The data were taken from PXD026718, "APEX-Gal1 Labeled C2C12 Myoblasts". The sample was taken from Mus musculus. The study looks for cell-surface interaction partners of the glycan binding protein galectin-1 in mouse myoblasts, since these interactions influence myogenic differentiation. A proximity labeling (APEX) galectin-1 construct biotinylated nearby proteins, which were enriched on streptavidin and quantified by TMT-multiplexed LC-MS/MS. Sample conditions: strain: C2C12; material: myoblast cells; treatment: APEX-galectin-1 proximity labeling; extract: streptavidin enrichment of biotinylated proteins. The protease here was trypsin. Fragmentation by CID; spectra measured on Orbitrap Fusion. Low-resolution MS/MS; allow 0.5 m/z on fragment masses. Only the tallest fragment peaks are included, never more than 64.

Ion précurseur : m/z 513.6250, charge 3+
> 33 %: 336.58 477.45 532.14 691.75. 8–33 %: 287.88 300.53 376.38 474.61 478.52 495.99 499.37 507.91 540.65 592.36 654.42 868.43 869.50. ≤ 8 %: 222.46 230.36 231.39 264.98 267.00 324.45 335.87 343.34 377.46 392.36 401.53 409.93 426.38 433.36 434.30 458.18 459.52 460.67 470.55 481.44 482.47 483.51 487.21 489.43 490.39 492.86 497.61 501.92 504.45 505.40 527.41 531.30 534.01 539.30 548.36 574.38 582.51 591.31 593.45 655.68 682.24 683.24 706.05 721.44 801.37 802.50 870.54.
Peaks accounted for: 376.38 y1, 477.45 y2, 592.36 y3, 721.44 y4, 868.43 y5, 336.58 b4++, 409.93 b5++, 474.61 b6++, 532.14 b7++, 582.51 b8++, 654.42 b4-NH3, 507.91 precursor-H2O+++, 377.46 y1 13C, 478.52 y2 13C, 593.45 y3 13C, 869.50 y5 13C
Assignment: [TMT6plex]-GRLDFEDTK[TMT6plex]
Chance of being right: 0.98
Elemental formula: C62[13C]8H113N15[15N]2O21 | Theoretical neutral mass: 1537.8506 Da | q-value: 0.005 | Taxon: Mus musculus | Neutral mass: 1537.853 Da